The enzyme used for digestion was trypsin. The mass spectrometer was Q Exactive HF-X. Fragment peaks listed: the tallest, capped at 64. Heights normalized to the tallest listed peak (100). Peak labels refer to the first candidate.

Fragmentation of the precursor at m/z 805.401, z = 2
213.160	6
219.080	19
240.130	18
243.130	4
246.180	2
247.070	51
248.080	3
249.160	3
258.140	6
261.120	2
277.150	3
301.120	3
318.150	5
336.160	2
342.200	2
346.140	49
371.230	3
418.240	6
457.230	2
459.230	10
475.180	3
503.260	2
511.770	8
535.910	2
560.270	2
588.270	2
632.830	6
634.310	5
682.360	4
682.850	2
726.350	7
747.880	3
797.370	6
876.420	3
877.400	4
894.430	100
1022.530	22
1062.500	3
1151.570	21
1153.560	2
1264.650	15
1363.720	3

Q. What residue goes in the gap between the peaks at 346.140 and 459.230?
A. A residue mass of 113.084, that of leucine or isoleucine (L/I), matches the observed gap of 113.090.

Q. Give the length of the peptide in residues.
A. The peptide has 14 residues.

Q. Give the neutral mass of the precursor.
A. In daltons, 1608.787, from (m/z − 1.00728) × 2.

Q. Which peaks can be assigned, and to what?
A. y4 418.24; y6 +SE 634.31; y7 +Y 797.37; y8 +P 894.43; y9 +K 1022.53; y9++ 511.77; y10 +E 1151.57; y11 +L 1264.65; y11++ 632.83; y12 +V 1363.72; y12++ 682.36; y13++ +M 747.88; b2 +DM 247.07; b3 +V 346.14; b4 +L 459.23; b5 +E 588.27; y8-H2O 876.42; y8-NH3 877.40; y9-NH3++ 503.26; a2 219.08; a3 318.15; a5 560.27; internal VL 213.16; internal VLE 342.20; internal LEK 371.23

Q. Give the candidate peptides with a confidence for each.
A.
1. DMVLEKPYSEATAR: 99%

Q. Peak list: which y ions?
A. y4, y6, y7, y8, y9, y10, y11, y12 and y13.

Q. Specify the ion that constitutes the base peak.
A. The ion at m/z 894.430 is y8, corresponding to the last 8 residues (PYSEATAR), charge 1+.

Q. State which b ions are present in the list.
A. b2, b3, b4 and b5.